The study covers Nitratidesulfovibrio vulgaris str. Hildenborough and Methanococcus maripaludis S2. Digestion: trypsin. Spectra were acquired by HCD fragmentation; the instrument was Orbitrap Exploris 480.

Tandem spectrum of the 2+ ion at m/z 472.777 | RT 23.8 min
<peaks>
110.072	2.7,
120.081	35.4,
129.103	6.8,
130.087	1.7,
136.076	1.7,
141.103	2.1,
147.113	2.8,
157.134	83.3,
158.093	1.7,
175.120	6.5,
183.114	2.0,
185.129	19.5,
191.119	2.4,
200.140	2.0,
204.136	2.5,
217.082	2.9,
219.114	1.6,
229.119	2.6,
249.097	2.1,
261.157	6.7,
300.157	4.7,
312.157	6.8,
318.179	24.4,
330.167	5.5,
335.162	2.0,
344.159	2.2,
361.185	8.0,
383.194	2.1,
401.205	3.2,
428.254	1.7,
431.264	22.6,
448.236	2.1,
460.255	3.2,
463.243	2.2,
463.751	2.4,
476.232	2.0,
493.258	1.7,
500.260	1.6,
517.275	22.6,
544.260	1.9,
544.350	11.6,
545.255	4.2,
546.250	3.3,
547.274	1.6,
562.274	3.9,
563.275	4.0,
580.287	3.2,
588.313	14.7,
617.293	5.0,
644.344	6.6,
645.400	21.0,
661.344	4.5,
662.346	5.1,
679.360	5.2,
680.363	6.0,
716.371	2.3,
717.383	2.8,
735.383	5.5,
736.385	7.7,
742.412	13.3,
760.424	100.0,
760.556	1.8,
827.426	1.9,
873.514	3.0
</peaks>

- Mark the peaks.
  147.113 -> y1 +K | 204.136 -> y2 +G | 261.157 -> y3 +G | 318.179 -> y4 +G | 431.264 -> y5 +L | 544.350 -> y6 +L | 645.400 -> y7 +T | 760.424 -> y8 +D | 873.514 -> y9 +I | 185.129 -> b2 +AI | 300.157 -> b3 +D | 401.205 -> b4 +T | 129.103 -> y1-H2O | 130.087 -> y1-NH3 | 742.412 -> y8-H2O | 428.254 -> y9-H2O^2+ | 383.194 -> b4-H2O | 157.134 -> a2 | 217.082 -> internal DT | 229.119 -> internal ID | 312.157 -> internal IDT-H2O | 330.167 -> internal IDT

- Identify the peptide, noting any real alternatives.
  AIDTLLGGGK
Est. probability: 0.99
Could also be: none in contention